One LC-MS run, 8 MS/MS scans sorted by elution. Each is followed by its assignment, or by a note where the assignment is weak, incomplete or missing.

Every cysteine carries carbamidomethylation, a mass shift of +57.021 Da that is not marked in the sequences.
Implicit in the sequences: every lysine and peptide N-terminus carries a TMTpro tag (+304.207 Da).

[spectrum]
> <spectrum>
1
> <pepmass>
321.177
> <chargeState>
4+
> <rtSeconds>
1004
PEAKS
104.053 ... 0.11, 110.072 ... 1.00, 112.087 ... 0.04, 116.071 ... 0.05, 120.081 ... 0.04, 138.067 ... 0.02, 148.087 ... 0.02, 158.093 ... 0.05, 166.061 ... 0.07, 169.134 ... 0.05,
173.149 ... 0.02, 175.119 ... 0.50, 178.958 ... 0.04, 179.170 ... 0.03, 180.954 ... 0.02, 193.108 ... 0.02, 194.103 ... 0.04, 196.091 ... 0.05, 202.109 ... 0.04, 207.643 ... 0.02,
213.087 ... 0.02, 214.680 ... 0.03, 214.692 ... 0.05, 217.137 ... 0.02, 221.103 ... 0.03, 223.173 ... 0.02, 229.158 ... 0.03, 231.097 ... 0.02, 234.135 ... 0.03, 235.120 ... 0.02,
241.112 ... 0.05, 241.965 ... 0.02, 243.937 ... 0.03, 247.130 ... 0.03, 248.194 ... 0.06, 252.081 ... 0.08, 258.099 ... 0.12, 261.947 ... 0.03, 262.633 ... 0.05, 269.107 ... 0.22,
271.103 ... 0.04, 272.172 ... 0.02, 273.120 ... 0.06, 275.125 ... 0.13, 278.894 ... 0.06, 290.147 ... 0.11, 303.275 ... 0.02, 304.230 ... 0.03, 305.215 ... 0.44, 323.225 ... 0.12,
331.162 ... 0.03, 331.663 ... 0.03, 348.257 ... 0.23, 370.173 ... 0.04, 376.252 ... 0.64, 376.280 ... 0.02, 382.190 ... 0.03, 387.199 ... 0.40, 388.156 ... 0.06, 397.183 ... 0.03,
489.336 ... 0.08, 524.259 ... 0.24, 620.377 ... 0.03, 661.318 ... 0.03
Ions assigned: 104.053: Imm-M; 110.072: Imm-H; 112.087: Imm-R-NH3; 158.093: y1-NH3; 175.119: y1; 194.103: y3++; 213.087: int PD; 235.120: int HP; 241.112: int MH-CO; 247.130: int HH-CO; 262.633: y4++; 269.107: int MH; 273.120: y2-NH3; 275.125: int HH; 290.147: y2; 305.215: whole tag; 331.162: y5++; 331.663: y5++ isotope; 348.257: a1; 370.173: y3-NH3; 376.252: b1; 382.190: int LMH; 387.199: y3; 489.336: b2; 524.259: y4; 620.377: b3; 661.318: y5
ID: ALMHHPDR at M+1, 0.99
Modified residues: only the fixed ones
Protein match: DnaJ homolog subfamily C member 7 (DNAJC7, Q99615)
Position in protein: 405-412
Order not shown by the fragments: none

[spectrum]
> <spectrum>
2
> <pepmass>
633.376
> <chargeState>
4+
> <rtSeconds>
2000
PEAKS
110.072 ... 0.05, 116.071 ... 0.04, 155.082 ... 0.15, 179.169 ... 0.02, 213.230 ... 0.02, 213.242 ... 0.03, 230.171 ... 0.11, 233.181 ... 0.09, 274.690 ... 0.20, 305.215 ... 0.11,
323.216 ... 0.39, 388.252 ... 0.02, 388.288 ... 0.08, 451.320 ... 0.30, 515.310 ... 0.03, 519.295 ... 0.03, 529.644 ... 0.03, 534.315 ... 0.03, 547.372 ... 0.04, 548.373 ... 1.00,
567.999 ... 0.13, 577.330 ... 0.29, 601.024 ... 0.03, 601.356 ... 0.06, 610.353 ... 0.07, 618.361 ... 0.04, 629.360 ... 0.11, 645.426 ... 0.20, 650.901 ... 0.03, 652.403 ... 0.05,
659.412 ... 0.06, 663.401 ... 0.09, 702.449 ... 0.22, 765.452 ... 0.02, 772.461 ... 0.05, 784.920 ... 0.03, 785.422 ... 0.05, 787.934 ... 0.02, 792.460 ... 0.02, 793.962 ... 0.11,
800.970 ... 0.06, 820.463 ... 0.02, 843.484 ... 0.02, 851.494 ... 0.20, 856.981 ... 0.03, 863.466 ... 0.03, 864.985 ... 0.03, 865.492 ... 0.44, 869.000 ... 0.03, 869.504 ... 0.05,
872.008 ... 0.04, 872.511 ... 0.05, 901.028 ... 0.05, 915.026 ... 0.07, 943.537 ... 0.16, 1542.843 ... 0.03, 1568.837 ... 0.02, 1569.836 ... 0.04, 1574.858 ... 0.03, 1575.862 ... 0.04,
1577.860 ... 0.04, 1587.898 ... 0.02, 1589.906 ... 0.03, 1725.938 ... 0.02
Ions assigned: 155.082: int GP; 274.690: y2++; 305.215: whole tag; 323.216: y3++; 451.320: y1; 515.310: b8+++; 534.315: b9+++; 548.373: y2; 577.330: b10+++; 610.353: b11+++; 629.360: b12+++; 645.426: y3; 652.403: b6++; 702.449: y4; 772.461: b8++; 792.460: b9-NH3++; 800.970: b9++; 856.981: b10-NH3++; 865.492: b10++; 915.026: b11++; 943.537: b12++
ID: RKPSPEPE[+14.0157]GEVGPPK, 0.30; or RKPSPE[+14.0157]PEGEVGPPK, 0.30; or RKPSPEPEGE[+14.0157]VGPPK, 0.20
Same sequence; the site is what is uncertain.
Protein match: Interferon regulatory factor 2-binding protein 2 (IRF2BP2, Q7Z5L9)
Position in protein: 357-371

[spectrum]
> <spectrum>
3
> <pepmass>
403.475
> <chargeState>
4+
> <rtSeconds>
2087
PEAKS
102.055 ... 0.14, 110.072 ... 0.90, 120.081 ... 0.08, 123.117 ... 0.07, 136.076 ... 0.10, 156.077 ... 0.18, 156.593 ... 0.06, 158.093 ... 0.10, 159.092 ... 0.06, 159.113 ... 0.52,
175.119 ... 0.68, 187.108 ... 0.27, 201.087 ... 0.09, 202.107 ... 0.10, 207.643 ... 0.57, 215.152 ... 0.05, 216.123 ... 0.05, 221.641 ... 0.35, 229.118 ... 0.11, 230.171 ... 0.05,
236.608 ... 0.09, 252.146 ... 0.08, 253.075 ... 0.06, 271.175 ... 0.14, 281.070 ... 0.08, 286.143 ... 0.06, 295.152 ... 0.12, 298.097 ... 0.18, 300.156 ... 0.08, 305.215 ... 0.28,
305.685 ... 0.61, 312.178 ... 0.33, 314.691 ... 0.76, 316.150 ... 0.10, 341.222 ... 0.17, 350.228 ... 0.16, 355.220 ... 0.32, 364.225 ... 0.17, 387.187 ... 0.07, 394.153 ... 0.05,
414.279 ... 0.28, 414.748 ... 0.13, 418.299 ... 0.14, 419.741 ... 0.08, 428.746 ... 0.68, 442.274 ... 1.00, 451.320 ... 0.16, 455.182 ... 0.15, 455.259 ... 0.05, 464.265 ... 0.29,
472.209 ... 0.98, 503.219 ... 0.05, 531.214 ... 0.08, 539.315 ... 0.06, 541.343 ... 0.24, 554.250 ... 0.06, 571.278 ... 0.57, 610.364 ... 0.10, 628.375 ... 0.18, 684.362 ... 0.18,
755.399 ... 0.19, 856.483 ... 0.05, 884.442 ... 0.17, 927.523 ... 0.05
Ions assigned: 102.055: Imm-E; 110.072: Imm-H; 156.593: y2++; 158.093: y1-NH3; 159.113: int VS-CO; 175.119: y1; 187.108: int VS; 201.087: int EA; 221.641: b1++; 229.118: int VE; 236.608: y3++; 271.175: b2++; 286.143: y4++; 295.152: y2-NH3; 298.097: int CH; 300.156: int VEA; 305.215: whole tag; 305.685: b3-H2O++; 312.178: y2; 314.691: b3++; 316.150: int SVE; 355.220: b4-H2O++; 364.225: b4++; 387.187: int SVEA; 414.279: a1; 419.741: b5-H2O++; 428.746: b5++; 442.274: b1; 455.182: y3-NH3; 455.259: b6-H2O++; 464.265: b6++; 472.209: y3; 541.343: b2; 554.250: y4-NH3; 571.278: y4; 610.364: b3-H2O; 628.375: b3; 684.362: y5; 755.399: y6; 856.483: b5; 884.442: y7; 927.523: b6
ID: HVSVEALVCHR, 0.99
Modified residues: only the fixed ones
Protein match: Sorting nexin-2 (SNX2, O60749)
Position in protein: 324-334
Order not shown by the fragments: none

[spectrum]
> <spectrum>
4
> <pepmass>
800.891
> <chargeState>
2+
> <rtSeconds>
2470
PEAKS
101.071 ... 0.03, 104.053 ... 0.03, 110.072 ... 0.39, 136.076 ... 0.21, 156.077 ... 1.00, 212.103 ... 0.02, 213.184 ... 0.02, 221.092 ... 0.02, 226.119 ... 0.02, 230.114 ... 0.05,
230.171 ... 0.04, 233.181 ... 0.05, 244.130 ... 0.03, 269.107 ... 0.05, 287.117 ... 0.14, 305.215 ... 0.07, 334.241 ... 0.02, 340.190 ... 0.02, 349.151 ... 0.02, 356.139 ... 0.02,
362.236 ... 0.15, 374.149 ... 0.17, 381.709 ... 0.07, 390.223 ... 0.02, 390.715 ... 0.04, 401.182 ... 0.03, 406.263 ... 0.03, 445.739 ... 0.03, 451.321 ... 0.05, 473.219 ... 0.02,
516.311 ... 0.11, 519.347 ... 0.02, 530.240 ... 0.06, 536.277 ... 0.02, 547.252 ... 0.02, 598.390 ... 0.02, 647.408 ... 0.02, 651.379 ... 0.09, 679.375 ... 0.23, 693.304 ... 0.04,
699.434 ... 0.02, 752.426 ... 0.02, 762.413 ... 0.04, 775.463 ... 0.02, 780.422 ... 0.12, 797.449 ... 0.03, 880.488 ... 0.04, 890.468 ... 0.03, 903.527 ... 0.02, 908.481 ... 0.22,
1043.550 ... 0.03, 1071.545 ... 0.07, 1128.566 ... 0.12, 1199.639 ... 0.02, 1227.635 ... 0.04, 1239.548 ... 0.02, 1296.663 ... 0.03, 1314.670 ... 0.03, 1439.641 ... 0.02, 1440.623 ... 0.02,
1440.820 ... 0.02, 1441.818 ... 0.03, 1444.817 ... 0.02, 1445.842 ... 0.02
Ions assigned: 101.071: Imm-Q; 104.053: Imm-M; 110.072: Imm-H; 136.076: Imm-Y; 156.077: y1; 212.103: int TQ-H2O; 221.092: int GY; 226.119: int GVS-H2O; 230.114: int TQ; 244.130: int GVS; 269.107: y2-H2O; 287.117: y2; 305.215: whole tag; 334.241: a1; 349.151: int QYG; 356.139: y3-H2O; 362.236: b1; 374.149: y3; 473.219: y4; 516.311: b3; 530.240: y5; 547.252: int PGYTQ; 651.379: a4; 679.375: b4; 693.304: y6; 752.426: a5; 762.413: b5-H2O; 780.422: b5; 880.488: a6; 890.468: b6-H2O; 908.481: b6; 1043.550: a7; 1071.545: b7; 1128.566: b8; 1199.639: a9; 1227.635: b9; 1239.548: y11; 1296.663: b10-H2O; 1314.670: b10
ID: GPGYTQYGVSMH, 0.99
Modified residues: only the fixed ones
Protein match: DNA-directed RNA polymerase I subunit RPA2 (POLR1B, Q9H9Y6)
Position in protein: 202-213
Order not shown by the fragments: P2-G3

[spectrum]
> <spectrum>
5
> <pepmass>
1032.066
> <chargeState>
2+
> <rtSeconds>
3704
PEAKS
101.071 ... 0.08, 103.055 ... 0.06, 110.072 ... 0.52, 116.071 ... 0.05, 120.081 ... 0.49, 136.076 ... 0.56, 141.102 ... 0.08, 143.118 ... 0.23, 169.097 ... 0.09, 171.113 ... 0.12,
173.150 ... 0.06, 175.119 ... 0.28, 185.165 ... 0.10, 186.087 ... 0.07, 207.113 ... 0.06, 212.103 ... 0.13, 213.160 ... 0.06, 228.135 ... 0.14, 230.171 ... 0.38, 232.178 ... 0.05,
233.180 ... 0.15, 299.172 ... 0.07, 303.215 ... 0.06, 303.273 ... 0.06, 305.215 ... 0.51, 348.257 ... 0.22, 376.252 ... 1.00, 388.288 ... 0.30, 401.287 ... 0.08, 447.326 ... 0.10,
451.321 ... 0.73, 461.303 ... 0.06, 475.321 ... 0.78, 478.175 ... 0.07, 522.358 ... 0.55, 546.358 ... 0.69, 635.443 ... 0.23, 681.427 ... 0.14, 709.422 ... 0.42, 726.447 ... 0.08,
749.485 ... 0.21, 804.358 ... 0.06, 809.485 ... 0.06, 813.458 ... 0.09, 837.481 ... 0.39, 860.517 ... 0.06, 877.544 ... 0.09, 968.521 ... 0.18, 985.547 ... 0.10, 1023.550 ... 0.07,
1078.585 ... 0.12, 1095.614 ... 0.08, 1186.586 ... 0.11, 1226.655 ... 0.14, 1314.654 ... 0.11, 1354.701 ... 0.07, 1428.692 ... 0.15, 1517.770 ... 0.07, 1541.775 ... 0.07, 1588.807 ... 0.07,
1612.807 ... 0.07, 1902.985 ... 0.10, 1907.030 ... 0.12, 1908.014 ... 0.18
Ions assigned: 101.071: Imm-Q; 136.076: Imm-Y; 143.118: int VA-CO; 171.113: int VA; 228.135: int NL; 299.172: int NLA; 305.215: whole tag; 348.257: a1; 376.252: b1; 447.326: a2; 451.321: y1; 475.321: b2; 478.175: int QMW[+31.9898]; 522.358: y2; 546.358: b3; 635.443: y3; 681.427: a4; 709.422: b4; 749.485: y4; 809.485: a5; 837.481: b5; 860.517: y5-NH3; 877.544: y5; 968.521: b6; 1023.550: p-NH3++; 1078.585: y6-NH3; 1095.614: y6; 1186.586: b7; 1226.655: y7; 1314.654: b8; 1354.701: y8; 1428.692: b9; 1517.770: y9; 1541.775: b10; 1588.807: y10; 1612.807: b11
ID: AVAYQMW[+31.9898]QNLAK, 0.90
Modified residues: dioxidation on W7
Protein match: Marginal zone B- and B1-cell-specific protein (MZB1, Q8WU39)
Position in protein: 55-66
Order not shown by the fragments: none

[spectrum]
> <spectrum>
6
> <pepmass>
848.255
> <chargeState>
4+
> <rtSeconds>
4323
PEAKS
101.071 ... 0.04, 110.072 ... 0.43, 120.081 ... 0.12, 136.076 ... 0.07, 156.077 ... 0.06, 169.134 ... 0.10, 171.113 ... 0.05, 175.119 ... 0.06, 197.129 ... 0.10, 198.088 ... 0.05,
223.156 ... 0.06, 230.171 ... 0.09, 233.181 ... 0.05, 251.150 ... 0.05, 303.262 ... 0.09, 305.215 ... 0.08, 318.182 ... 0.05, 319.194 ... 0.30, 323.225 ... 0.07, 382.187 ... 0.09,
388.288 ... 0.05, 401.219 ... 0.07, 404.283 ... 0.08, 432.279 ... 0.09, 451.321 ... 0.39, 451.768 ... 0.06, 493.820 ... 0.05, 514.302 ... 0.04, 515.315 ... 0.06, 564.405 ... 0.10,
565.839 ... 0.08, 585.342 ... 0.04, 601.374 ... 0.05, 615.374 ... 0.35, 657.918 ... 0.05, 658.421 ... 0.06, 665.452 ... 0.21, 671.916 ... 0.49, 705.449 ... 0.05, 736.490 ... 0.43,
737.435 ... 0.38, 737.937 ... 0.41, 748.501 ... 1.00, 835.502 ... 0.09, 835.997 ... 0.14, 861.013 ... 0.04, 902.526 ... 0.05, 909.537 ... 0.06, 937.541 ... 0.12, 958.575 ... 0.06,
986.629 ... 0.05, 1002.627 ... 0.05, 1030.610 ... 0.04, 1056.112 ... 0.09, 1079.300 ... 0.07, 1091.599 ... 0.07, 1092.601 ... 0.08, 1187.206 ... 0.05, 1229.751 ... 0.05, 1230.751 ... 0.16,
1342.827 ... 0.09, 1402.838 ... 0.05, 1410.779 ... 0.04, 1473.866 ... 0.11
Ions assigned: 110.072: Imm-H; 120.081: Imm-F; 136.076: Imm-Y; 169.134: int PV-CO; 171.113: int GI; 197.129: int PV; 223.156: int HI-CO; 251.150: int HI; 305.215: whole tag; 318.182: int FGI; 382.187: int PFH; 401.219: int PVFG; 451.321: y1; 493.820: y6++; 514.302: int PVFGI; 515.315: b3++; 564.405: y2; 565.839: b4++; 585.342: int PVFGIA; 615.374: b5++; 665.452: y3; 671.916: b6++; 736.490: y4; 737.435: b7++; 737.937: b7++ isotope; 835.502: b9++; 835.997: b9++ isotope; 937.541: b11++; 958.575: y15++; 986.629: y6; 1229.751: b5; 1230.751: y8; 1342.827: b6; 1402.838: y10; 1473.866: b7
ID: KYETVIMPVFGIATPFHIATIK at M+1, 0.99
Modified residues: only the fixed ones
Protein match: FACT complex subunit SPT16 (SUPT16H, Q9Y5B9)
Position in protein: 534-555
Order not shown by the fragments: K1-E3, P8-V9, F10-G11, A13-T14, P15-F16, H17-I18

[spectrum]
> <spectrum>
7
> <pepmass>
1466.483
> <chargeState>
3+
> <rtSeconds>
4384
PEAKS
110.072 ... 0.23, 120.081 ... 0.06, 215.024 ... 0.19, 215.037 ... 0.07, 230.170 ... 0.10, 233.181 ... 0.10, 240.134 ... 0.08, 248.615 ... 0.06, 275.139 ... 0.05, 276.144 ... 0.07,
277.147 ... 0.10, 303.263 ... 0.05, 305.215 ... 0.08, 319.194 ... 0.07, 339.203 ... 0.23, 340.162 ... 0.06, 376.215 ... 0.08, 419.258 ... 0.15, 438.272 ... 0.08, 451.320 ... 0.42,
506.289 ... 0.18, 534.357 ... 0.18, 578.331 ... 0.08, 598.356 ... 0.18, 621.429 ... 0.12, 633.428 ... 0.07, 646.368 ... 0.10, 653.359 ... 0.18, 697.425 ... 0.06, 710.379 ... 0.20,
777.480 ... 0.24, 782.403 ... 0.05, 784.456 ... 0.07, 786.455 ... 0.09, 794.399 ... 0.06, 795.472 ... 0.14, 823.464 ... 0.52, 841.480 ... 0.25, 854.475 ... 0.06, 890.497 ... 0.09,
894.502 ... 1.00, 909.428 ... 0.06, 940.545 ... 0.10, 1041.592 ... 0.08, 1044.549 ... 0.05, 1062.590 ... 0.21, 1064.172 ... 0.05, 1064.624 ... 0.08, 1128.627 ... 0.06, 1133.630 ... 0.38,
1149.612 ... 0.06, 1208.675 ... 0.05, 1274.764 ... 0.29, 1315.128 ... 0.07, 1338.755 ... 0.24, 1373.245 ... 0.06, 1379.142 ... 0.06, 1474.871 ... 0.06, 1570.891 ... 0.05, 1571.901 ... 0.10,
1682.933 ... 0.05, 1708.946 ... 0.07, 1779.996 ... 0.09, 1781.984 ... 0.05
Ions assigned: 110.072: Imm-H; 120.081: Imm-F; 240.134: int APA; 305.215: whole tag; 339.203: int PLQ; 340.162: int PNQ; 419.258: b1; 438.272: int PLQV; 451.320: y1; 506.289: b2; 534.357: y2-CH4SO; 578.331: int PAAPLQ; 598.356: y2; 633.428: y3-CH4SO; 646.368: int PLQVHA; 653.359: b3; 697.425: y3; 710.379: b4; 777.480: y5-CH4SO; 784.456: y4; 795.472: a5; 823.464: b5; 841.480: y5; 854.475: b14++; 894.502: b6; 940.545: y6; 1041.592: y7; 1062.590: b8; 1064.624: y8-CH4SO; 1128.627: y8; 1133.630: b9; 1274.764: y10-CH4SO; 1338.755: y10; 1570.891: b13; 1571.901: b13 isotope
ID: NSFGLAPAAPLQVHAPLSPNQTVEISLPLSTVGSVM[+15.9949]K at M+2, 0.50; or NSFGLAPAAPLQVHAPLSPN[+0.9840]QTVEISLPLSTVGSVM[+15.9949]K at M+1, 0.25; or NSFGLAPAAPLQ[+0.9840]VHAPLSPNQTVEISLPLSTVGSVM[+15.9949]K at M+1, 0.10; or NSFGLAPAAPLQVHAPLSPNQ[+0.9840]TVEISLPLSTVGSVM[+15.9949]K at M+1, 0.05
Either deamidation, or the instrument picked a heavier isotope.
Protein match: AP-1 complex subunit beta-1 (AP1B1, Q10567)
Position in protein: 769-805

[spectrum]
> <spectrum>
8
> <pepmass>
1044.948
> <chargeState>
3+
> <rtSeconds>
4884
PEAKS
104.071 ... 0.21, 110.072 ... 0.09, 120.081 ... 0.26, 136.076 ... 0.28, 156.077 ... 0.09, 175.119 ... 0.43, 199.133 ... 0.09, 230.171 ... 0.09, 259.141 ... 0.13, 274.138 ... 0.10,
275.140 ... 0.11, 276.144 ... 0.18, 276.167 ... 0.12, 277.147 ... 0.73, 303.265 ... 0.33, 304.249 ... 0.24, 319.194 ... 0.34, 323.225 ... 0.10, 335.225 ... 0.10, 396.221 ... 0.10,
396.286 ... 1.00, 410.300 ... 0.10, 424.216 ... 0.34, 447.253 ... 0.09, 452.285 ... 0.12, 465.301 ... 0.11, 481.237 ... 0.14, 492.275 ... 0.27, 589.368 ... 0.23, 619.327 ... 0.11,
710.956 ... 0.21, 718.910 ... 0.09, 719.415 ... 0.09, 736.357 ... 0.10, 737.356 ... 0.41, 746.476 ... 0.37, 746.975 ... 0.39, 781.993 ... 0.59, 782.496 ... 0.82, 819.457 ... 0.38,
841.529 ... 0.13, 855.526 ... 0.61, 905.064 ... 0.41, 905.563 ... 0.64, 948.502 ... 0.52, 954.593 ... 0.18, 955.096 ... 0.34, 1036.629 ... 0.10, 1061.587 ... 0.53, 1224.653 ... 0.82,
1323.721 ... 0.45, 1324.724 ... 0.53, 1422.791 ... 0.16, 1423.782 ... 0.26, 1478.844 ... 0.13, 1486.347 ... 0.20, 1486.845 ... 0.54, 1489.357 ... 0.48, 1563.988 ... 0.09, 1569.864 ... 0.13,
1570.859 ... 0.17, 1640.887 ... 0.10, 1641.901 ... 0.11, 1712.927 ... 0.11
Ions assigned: 120.081: Imm-F; 136.076: Imm-Y; 175.119: y1; 259.141: y2-NH3; 276.167: y2; 452.285: b1; 589.368: y5; 710.956: b9++; 746.476: b10++; 746.975: b10++ isotope; 781.993: b11++; 782.496: b11++ isotope; 819.457: y7; 855.526: b12++; 905.064: b13++; 905.563: b13++ isotope; 948.502: y8; 954.593: b14++; 955.096: b14++ isotope; 1061.587: y9; 1224.653: y10; 1323.721: y11; 1324.724: y11 isotope; 1422.791: y12; 1423.782: y12 isotope; 1569.864: y13; 1570.859: y13 isotope; 1640.887: y14; 1641.901: y14 isotope
ID: FVLQRLVFLAAFVVYLETETLVTR at M+1, 0.99
Modified residues: only the fixed ones
Protein match: Translin (TSN, Q15631)
Position in protein: 93-116
Order not shown by the fragments: V2-L9, T18-E19, T20-V22

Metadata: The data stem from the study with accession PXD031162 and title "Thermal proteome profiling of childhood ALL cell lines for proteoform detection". Sample from Homo sapiens. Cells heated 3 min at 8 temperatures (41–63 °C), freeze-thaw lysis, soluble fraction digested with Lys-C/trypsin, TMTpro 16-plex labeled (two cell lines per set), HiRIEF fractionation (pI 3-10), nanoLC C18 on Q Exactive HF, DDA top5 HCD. Sample conditions: material: cells; health: childhood B cell precursor acute lymphoblastic leukemia; extract: soluble protein after heat treatment; fraction: 55. The proteins underwent trypsin digestion. Instrument = Q Exactive HF; fragmentation = HCD.